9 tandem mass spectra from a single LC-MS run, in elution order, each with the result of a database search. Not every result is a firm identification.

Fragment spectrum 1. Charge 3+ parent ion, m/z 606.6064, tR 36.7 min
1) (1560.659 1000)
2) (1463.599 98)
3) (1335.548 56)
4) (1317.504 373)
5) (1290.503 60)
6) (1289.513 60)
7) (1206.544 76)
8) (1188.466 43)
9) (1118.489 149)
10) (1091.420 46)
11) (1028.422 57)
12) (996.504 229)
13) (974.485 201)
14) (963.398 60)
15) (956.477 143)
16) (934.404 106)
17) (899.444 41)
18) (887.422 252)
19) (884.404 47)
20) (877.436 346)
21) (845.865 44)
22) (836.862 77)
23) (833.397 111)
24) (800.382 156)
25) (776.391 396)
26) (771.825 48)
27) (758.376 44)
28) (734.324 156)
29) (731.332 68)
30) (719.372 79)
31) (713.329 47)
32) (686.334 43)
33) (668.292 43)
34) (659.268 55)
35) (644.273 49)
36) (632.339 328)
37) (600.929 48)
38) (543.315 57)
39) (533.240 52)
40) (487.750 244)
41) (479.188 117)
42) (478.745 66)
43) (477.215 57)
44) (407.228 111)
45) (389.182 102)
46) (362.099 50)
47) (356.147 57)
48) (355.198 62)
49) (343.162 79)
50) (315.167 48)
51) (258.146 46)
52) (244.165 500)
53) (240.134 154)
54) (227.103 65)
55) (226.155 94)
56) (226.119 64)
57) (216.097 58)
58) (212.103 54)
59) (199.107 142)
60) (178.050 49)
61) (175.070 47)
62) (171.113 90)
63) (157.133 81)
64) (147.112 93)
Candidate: KEPEESPSPESPEEPK + a sodium ion in place of a proton (+21.982 Da) (site open), uncertain, 40%
Peaks accounted for: 147.112 = y1, 244.165 = y2, 686.334 = y6, 934.404 = y8, 1118.489 = y10, 1463.599 = y13, 1560.659 = y14, 258.146 = b2, 355.198 = b3, 884.404 = b8, 226.155 = y2-H2O, 659.268 = y12-NH3++, 771.825 = y14-H2O++, 836.862 = y15-NH3++, 240.134 = b2-H2O, 600.929 = precursor-NH3+++

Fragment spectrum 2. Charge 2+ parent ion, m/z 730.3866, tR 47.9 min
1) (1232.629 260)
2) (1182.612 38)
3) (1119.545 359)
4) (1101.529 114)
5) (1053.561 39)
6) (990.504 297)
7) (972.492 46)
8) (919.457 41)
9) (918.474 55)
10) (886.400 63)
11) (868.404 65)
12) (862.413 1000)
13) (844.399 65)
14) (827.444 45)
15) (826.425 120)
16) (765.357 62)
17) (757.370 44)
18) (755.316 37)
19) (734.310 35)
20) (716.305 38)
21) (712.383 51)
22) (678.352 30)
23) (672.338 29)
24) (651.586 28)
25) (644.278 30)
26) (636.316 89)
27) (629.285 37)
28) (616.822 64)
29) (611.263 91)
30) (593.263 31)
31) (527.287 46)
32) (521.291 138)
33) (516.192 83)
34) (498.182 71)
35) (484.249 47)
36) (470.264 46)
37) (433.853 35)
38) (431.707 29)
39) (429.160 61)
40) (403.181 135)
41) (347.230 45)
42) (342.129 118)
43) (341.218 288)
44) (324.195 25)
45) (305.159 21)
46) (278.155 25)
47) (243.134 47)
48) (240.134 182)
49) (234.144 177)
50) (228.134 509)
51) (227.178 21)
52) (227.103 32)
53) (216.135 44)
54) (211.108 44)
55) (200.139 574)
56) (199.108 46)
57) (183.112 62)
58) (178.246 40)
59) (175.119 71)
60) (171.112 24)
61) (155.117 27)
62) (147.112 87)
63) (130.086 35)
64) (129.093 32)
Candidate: no peptide assigned

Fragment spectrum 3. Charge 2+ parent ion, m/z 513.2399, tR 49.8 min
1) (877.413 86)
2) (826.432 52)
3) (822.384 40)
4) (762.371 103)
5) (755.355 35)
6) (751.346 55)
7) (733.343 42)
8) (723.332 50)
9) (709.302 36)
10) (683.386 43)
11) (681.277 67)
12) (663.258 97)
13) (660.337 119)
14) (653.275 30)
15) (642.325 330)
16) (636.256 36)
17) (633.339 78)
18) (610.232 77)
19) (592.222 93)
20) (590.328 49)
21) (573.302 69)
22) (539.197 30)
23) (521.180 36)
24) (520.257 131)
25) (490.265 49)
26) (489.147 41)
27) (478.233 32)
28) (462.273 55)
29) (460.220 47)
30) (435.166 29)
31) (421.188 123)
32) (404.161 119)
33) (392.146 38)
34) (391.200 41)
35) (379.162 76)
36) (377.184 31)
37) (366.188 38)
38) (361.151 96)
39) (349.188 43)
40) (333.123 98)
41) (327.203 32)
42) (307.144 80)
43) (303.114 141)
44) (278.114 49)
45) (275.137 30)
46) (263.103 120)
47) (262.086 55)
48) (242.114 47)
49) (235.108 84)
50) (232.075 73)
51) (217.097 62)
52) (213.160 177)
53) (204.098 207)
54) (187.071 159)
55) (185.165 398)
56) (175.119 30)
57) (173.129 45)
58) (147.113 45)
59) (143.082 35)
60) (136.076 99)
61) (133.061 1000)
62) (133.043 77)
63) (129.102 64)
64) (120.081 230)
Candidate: FDEIVNC[Carbamidomethyl]K at M+1, probable, 90%
Matched intensity: 22%
Peaks accounted for: 147.113 = y1, 307.144 = y2, 421.188 = y3, 520.257 = y4, 633.339 = y5, 877.413 = y7, 263.103 = b2, 392.146 = b3, 129.102 = y1-H2O, 404.161 = y3-NH3, 235.108 = a2, 327.203 = int. IVN, 120.081 = imm. F, 133.043 = imm. C(cam)

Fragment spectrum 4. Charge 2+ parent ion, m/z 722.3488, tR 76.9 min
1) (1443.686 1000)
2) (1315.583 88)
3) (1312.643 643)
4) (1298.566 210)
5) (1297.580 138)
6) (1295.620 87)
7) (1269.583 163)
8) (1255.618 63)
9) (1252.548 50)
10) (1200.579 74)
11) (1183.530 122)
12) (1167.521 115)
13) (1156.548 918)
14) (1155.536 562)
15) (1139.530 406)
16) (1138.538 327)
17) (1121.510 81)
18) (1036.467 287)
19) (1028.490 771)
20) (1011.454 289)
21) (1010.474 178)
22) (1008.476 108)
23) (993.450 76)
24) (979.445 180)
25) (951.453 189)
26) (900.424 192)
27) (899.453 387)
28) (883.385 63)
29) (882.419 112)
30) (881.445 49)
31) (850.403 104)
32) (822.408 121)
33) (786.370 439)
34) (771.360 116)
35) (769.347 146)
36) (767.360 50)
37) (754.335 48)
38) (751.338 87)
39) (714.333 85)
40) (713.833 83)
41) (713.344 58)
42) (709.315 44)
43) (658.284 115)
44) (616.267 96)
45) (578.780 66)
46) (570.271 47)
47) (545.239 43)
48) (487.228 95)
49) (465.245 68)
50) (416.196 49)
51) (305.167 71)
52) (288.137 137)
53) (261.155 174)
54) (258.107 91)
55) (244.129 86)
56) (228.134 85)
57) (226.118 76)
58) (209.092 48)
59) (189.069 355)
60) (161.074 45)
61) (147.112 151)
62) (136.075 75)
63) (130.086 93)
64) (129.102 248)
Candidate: no reliable match

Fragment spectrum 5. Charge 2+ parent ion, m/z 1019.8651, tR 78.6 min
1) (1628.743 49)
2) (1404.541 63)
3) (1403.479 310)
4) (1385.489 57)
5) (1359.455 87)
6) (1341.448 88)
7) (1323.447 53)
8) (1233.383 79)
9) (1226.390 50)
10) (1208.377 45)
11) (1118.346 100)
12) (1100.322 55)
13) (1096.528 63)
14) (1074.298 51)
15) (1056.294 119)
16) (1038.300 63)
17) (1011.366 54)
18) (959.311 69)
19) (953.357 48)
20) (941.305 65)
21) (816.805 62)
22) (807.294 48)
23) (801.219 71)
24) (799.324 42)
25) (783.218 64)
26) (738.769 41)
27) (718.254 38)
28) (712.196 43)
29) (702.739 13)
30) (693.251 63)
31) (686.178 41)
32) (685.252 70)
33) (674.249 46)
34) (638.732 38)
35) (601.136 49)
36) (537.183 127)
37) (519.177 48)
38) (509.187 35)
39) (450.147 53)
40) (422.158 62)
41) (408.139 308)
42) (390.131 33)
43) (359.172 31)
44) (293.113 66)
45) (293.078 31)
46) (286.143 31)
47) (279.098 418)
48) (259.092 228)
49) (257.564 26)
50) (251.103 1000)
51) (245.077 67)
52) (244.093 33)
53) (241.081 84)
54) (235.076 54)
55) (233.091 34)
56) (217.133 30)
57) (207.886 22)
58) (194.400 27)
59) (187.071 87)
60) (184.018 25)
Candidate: DYEEVGLDSTEAEGEGGED + a calcium ion in place of two protons (+37.947 Da) (site open), uncertain, 40%
Peaks accounted for: 601.136 = y6, 801.219 = y8, 1118.346 = y11, 1233.383 = y12, 1403.479 = y14, 279.098 = b2, 408.139 = b3, 537.183 = b4, 245.077 = y2-H2O, 783.218 = y8-H2O, 1100.322 = y11-H2O, 390.131 = b3-H2O, 519.177 = b4-H2O, 251.103 = a2, 509.187 = a4, 187.071 = int. EG, 241.081 = int. EE-H2O, 244.093 = int. GGE, 259.092 = int. EE, 286.143 = int. EVG, 293.113 = int. YE, 422.158 = int. YEE

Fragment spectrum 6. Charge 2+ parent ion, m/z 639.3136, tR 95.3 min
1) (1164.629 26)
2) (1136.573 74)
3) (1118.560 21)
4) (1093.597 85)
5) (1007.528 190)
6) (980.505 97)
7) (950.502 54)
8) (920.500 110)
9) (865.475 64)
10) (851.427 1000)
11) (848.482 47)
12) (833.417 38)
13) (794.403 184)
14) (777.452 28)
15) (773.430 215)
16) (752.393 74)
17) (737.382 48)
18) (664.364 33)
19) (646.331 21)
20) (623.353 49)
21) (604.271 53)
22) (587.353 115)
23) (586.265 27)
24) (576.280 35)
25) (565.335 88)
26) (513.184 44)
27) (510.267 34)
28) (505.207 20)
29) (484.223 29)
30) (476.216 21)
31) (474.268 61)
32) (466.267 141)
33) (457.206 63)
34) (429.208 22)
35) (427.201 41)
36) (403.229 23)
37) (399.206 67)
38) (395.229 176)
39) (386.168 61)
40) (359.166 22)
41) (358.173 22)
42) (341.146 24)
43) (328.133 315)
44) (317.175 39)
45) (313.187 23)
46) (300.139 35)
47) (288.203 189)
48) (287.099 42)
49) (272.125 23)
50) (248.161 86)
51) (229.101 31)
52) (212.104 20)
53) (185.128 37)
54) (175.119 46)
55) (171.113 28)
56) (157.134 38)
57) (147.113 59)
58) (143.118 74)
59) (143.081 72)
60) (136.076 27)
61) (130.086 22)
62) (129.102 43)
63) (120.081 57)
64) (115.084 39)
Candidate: C[Pyro-carbamidomethyl]LAVGGGDVAFTK, favoured, 70%
Peaks accounted for: 147.113 = y1, 248.161 = y2, 395.229 = y3, 466.267 = y4, 565.335 = y5, 737.382 = y7, 794.403 = y8, 851.427 = y9, 950.502 = y10, 328.133 = b3, 427.201 = b4, 484.223 = b5, 129.102 = y1-H2O, 130.086 = y1-NH3, 833.417 = y9-H2O, 229.101 = a2, 300.139 = a3, 399.206 = a4, 143.118 = int. AV-CO, 157.134 = int. LA-CO, 171.113 = int. AV, 185.128 = int. LA, 272.125 = int. GDV, 287.099 = int. GGGD, 120.081 = imm. F

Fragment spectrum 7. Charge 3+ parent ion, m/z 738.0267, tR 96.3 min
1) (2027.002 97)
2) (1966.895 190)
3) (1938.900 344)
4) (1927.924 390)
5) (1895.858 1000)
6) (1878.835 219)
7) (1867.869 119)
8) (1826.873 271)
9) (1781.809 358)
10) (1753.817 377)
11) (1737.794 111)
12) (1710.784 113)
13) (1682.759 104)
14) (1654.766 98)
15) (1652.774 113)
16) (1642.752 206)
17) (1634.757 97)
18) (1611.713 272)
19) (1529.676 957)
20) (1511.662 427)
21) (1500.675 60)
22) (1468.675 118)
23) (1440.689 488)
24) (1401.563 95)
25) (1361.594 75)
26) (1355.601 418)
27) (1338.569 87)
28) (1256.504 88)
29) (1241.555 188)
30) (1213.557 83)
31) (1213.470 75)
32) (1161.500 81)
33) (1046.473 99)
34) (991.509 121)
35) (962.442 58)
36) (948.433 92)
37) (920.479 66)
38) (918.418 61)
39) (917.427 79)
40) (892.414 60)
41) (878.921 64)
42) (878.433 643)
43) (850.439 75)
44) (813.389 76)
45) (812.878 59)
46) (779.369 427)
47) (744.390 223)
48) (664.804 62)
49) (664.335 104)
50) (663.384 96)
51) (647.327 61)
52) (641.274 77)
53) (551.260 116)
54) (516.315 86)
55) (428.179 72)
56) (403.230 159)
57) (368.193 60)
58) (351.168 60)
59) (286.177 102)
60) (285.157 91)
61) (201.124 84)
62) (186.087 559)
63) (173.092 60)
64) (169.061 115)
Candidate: ANVTALLPMYENLPSENAVK and a calcium ion in place of two protons (+37.947 Da), position not fixed by the fragments, probable, 90%
Peaks accounted for: 744.390 = y7, 1529.676 = y13, 1642.752 = y14, 1826.873 = y16, 1927.924 = y17, 2027.002 = y18, 186.087 = b2, 285.157 = b3, 1241.555 = b11, 1355.601 = b12, 1468.675 = b13, 1652.774 = b15, 1781.809 = b16, 1895.858 = b17, 1966.895 = b18, 1511.662 = y13-H2O, 812.878 = y14-H2O++, 169.061 = b2-NH3, 368.193 = b4-H2O, 1338.569 = b12-NH3, 1634.757 = b15-H2O, 1878.835 = b17-NH3, 1213.557 = a11, 1440.689 = a13, 1753.817 = a16, 1867.869 = a17, 1938.900 = a18, 173.092 = int. TA, 201.124 = int. VT, 286.177 = int. TAL, 428.179 = int. PSEN

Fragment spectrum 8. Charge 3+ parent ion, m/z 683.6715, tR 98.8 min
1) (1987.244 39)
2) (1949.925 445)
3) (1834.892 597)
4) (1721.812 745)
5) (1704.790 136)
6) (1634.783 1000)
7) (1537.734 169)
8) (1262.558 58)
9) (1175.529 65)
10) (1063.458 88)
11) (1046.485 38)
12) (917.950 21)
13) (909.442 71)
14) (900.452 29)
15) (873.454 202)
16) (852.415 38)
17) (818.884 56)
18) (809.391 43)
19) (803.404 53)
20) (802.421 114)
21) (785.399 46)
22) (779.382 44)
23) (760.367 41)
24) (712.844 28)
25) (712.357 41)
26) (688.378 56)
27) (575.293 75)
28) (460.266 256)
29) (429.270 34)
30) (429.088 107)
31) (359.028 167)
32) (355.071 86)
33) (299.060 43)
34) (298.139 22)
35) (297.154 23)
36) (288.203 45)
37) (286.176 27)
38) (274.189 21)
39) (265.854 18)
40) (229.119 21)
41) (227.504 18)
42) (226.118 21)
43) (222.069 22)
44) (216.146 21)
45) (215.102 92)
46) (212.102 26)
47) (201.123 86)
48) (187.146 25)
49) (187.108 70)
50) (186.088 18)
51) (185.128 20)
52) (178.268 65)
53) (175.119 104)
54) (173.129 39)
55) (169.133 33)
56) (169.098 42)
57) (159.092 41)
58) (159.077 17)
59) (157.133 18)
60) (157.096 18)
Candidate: VDISPNAGEASLANLDWVR and a sodium ion in place of a proton (+21.982 Da), position not fixed by the fragments, probable, 90%
Peaks accounted for: 175.119 = y1, 274.189 = y2, 460.266 = y3, 575.293 = y4, 688.378 = y5, 802.421 = y6, 873.454 = y7, 712.357 = y13++, 1537.734 = y14, 1634.783 = y15, 1721.812 = y16, 1834.892 = y17, 917.950 = y17++, 1949.925 = y18, 215.102 = b2, 1063.458 = b11, 785.399 = y6-NH3, 760.367 = y14-H2O++, 809.391 = y15-NH3++, 1704.790 = y16-NH3, 852.415 = y16-H2O++, 909.442 = y17-NH3++, 187.108 = a2, 157.133 = int. LA-CO, 159.077 = int. AS, 173.129 = int. IS-CO, 185.128 = int. LA, 186.088 = int. NA, 201.123 = int. IS, 212.102 = int. PN, 229.119 = int. DI, 159.092 = imm. W

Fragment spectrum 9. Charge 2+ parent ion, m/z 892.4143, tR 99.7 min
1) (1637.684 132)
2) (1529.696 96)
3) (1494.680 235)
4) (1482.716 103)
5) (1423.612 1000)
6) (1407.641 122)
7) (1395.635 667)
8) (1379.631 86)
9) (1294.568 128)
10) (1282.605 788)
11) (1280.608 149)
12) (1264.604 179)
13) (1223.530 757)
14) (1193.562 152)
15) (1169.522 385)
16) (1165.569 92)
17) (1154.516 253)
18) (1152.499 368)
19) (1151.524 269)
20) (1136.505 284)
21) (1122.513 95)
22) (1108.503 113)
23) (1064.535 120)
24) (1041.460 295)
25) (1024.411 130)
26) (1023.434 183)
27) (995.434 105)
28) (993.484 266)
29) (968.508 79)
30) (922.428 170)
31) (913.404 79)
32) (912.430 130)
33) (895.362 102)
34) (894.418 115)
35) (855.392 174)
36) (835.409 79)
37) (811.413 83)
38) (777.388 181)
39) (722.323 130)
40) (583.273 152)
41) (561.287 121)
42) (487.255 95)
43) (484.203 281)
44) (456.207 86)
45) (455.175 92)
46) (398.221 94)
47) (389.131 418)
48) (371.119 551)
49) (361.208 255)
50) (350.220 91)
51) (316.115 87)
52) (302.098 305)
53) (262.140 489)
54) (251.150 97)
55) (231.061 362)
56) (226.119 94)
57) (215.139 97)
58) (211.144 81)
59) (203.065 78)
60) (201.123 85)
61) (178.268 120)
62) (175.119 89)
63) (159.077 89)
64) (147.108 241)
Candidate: DDASIIQETIDAEVDK with a sodium ion in place of a proton (+21.982 Da) (unlocalised), probable, 90%
Peaks accounted for: 262.140 = y2, 361.208 = y3, 561.287 = y5, 1041.460 = y9, 1169.522 = y10, 1282.605 = y11, 1482.716 = y13, 777.388 = y14++, 231.061 = b2, 302.098 = b3, 389.131 = b4, 995.434 = b9, 1108.503 = b10, 1223.530 = b11, 1294.568 = b12, 1423.612 = b13, 1637.684 = b15, 1151.524 = y10-H2O, 1152.499 = y10-NH3, 1264.604 = y11-H2O, 371.119 = b4-H2O, 484.203 = b5-H2O, 203.065 = a2, 159.077 = int. AS, 201.123 = int. SI, 215.139 = int. TI

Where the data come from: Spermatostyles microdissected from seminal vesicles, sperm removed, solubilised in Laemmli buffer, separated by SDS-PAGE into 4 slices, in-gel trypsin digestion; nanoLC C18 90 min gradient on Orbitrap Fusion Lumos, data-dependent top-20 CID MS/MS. Experimental condition: organism: Cuerna striata; material: spermatostyles (pooled from several males); extract: SDS-PAGE gel slice, in-gel tryptic digest; fraction: gel slice 3. Digestion of the proteins employed trypsin. Recorded on Orbitrap Fusion Lumos.